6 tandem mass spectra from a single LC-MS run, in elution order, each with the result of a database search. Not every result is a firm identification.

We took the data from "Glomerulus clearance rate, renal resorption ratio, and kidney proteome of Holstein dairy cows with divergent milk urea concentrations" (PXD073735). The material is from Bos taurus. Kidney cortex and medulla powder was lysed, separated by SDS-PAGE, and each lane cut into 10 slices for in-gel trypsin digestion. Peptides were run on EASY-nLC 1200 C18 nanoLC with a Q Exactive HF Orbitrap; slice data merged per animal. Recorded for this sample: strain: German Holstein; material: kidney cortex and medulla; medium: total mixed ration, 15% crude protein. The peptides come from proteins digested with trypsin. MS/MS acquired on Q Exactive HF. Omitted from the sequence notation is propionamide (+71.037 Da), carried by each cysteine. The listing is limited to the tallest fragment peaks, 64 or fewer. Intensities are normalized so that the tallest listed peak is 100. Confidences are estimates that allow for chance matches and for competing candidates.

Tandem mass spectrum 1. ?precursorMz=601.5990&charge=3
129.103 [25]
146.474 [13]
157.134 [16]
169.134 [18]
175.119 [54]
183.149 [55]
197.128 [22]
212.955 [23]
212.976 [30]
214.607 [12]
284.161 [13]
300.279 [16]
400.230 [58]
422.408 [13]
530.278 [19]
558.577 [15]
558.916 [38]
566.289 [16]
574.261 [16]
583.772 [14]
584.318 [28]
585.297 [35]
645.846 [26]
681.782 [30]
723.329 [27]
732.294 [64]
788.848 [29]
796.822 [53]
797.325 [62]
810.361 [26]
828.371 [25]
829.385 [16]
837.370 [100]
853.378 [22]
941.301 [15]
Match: unassigned

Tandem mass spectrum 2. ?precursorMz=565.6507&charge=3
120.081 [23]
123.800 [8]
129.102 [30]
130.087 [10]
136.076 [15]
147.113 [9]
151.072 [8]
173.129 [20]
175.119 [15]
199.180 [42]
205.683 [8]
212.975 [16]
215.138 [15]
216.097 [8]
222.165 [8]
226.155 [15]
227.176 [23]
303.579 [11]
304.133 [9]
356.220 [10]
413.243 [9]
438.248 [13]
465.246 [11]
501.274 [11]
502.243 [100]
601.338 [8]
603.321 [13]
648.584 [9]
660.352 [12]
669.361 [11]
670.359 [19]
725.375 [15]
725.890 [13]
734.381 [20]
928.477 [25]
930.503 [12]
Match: LIEGYTGPFKVETLK (prob. 70%)
Matched peaks:
120.081 [23] = Imm-F
123.800 [8] = ?
129.102 [30] = y1-H2O
130.087 [10] = y1-NH3
136.076 [15] = Imm-Y
147.113 [9] = y1
151.072 [8] = ?
173.129 [20] = ?
175.119 [15] = ?
199.180 [42] = a2
205.683 [8] = ?
212.975 [16] = ?
215.138 [15] = ?
216.097 [8] = ?
222.165 [8] = ?
226.155 [15] = ?
227.176 [23] = b2
303.579 [11] = ?
304.133 [9] = ?
356.220 [10] = b3
413.243 [9] = b4
438.248 [13] = ?
465.246 [11] = ?
501.274 [11] = ?
502.243 [100] = ?
601.338 [8] = internal PFKVE
603.321 [13] = b11(2+)
648.584 [9] = ?
660.352 [12] = ?
669.361 [11] = ?
670.359 [19] = y12(2+)
725.375 [15] = ?
725.890 [13] = y13-H2O(2+)
734.381 [20] = b7
928.477 [25] = ?
930.503 [12] = ?

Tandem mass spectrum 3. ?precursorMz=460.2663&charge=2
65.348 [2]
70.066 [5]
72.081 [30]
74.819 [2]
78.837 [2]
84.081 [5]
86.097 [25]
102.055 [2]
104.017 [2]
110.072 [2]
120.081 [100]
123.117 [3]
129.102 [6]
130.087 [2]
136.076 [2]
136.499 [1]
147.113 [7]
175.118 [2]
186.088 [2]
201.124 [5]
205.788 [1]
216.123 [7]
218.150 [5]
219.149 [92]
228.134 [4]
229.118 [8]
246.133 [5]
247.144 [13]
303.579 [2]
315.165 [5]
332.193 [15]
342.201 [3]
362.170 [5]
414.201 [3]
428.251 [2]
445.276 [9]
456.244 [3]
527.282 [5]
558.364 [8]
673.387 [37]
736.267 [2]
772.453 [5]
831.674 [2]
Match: VFDIKGQI (prob. 30%)
Matched peaks:
65.348 [2] = ?
70.066 [5] = ?
72.081 [30] = Imm-V
74.819 [2] = ?
78.837 [2] = ?
84.081 [5] = Imm-K-NH3
86.097 [25] = Imm-L/I
102.055 [2] = ?
104.017 [2] = ?
110.072 [2] = ?
120.081 [100] = Imm-F
123.117 [3] = ?
129.102 [6] = ?
130.087 [2] = ?
136.076 [2] = ?
136.499 [1] = ?
147.113 [7] = ?
175.118 [2] = ?
186.088 [2] = internal GQ
201.124 [5] = internal DI-CO
205.788 [1] = ?
216.123 [7] = ?
218.150 [5] = ?
219.149 [92] = a2
228.134 [4] = ?
229.118 [8] = internal DI
246.133 [5] = ?
247.144 [13] = b2
303.579 [2] = ?
315.165 [5] = ?
332.193 [15] = ?
342.201 [3] = ?
362.170 [5] = b3
414.201 [3] = ?
428.251 [2] = y4-NH3
445.276 [9] = y4
456.244 [3] = ?
527.282 [5] = ?
558.364 [8] = y5
673.387 [37] = y6
736.267 [2] = ?
772.453 [5] = ?
831.674 [2] = ?

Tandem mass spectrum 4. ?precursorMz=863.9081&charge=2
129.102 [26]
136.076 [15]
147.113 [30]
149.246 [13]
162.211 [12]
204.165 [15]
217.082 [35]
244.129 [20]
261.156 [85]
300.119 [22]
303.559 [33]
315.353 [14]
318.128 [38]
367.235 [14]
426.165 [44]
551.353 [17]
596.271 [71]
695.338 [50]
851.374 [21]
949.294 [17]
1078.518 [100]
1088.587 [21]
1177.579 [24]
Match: unknown

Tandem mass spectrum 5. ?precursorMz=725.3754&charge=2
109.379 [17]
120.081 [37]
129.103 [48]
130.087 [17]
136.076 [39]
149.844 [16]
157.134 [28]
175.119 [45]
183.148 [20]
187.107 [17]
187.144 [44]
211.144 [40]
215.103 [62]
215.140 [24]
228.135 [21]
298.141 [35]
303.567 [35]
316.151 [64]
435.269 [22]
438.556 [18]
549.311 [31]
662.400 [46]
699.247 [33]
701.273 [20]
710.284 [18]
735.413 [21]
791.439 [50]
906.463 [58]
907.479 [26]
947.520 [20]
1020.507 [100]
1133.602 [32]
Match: VDTLNDEINFLR at M+1 (prob. 90%)
Modified residues: none; Calculated mass: 1447.7307 Da
Matched peaks:
109.379 [17] = ?
120.081 [37] = Imm-F
129.103 [48] = ?
130.087 [17] = ?
136.076 [39] = ?
149.844 [16] = ?
157.134 [28] = ?
175.119 [45] = y1
183.148 [20] = ?
187.107 [17] = a2
187.144 [44] = internal TL-CO
211.144 [40] = ?
215.103 [62] = b2
215.140 [24] = internal TL
228.135 [21] = internal LN
298.141 [35] = b3-H2O
303.567 [35] = ?
316.151 [64] = b3
435.269 [22] = y3
438.556 [18] = ?
549.311 [31] = y4
662.400 [46] = y5
699.247 [33] = ?
701.273 [20] = ?
710.284 [18] = ?
735.413 [21] = ?
791.439 [50] = y6
906.463 [58] = y7
907.479 [26] = ?
947.520 [20] = ?
1020.507 [100] = y8
1133.602 [32] = y9

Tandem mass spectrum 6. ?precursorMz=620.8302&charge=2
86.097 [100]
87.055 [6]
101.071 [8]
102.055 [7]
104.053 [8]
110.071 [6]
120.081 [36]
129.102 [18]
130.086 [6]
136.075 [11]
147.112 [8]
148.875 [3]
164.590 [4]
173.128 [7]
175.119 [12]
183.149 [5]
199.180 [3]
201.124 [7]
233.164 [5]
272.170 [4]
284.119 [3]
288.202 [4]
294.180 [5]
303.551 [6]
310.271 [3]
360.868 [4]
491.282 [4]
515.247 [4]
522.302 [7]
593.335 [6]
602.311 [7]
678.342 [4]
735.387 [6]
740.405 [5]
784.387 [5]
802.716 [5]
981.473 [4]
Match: no reliable match